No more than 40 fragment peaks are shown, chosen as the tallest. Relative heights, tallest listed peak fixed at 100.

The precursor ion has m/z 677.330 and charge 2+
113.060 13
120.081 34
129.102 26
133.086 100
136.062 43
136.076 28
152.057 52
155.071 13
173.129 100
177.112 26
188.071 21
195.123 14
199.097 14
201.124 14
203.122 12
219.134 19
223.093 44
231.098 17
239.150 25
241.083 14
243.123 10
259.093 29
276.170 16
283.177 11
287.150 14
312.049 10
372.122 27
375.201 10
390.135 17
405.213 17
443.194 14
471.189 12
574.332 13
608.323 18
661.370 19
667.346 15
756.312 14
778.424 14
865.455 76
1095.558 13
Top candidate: EEMVSGLFKQW
ID confidence: near certain
Mods: none; Theoretical neutral mass: 1352.6435 Da; Intensity explained: 29%; Protein: Aminopeptidase N (ANPEP, P15144); Residues the ladder does not order: G6-L7, F8-W11
Annotated peaks:
y7	865.455
Imm-F	120.081
b2	259.093
b3-18	372.122
y4	608.323
int SGLF	405.213
a2	231.098
b3	390.135
y6	778.424
b2-18	241.083
y9	1095.558
b4-18	471.189

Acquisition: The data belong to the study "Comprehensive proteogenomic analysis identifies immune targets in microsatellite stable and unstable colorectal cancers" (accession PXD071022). The specimen is from Homo sapiens. Recorded for this sample: material: primary tumor tissue (rectum); clinical group: rectum adenocarcinoma; extract: HLA class I peptides (W6/32 immunoprecipitation). Protease digestion: not performed. Data were collected on Orbitrap Ascend.